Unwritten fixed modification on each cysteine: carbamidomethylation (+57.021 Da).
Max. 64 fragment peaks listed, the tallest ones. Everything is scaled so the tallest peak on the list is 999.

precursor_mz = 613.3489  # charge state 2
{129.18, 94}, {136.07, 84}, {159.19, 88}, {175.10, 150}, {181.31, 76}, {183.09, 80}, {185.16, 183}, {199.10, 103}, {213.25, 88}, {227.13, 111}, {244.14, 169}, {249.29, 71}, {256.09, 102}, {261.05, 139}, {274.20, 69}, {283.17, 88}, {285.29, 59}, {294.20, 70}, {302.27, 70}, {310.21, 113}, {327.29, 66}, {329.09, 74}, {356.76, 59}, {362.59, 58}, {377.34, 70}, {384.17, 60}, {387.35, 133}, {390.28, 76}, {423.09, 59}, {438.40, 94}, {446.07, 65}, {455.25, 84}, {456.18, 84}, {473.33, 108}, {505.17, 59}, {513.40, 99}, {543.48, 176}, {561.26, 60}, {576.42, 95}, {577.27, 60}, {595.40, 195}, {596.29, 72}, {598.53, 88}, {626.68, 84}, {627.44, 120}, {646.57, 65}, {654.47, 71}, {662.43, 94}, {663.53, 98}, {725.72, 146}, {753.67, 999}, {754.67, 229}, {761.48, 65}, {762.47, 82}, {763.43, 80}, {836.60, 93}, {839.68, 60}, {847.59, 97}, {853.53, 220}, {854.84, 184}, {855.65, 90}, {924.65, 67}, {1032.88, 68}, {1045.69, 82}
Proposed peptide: AGDQTPIGVIVR
Certainty: 99%
Elemental formula: C53H92N16O17
Calculated mass: 1224.6826 Da
Intensity explained: 35%
Bonds covered: 7 of 11
Protein: Serine protease, subtilase family (DR_1459, Q9RUD0)
Taxon: Deinococcus radiodurans
Order not fixed by the main ion series: A1-G2, Q4-T5, P6-I7, G8-V9
Peak labels: 175.10 [y1+] | 274.20 [y2+] | 387.35 [y3+] | 543.48 [y5+] | 753.67 [y7+] | 377.34 [y7++] | 129.18 [b2+] | 244.14 [b3+] | 473.33 [b5+] | 839.68 [b9+] | 836.60 [y8-H2O+] | 455.25 [b5-H2O+] | 924.65 [a10+] | 754.67 [y7+ 13C]

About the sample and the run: The protease here was trypsin. Fragmentation technique: HCD. Expect fragment mass errors of up to 0.5 m/z.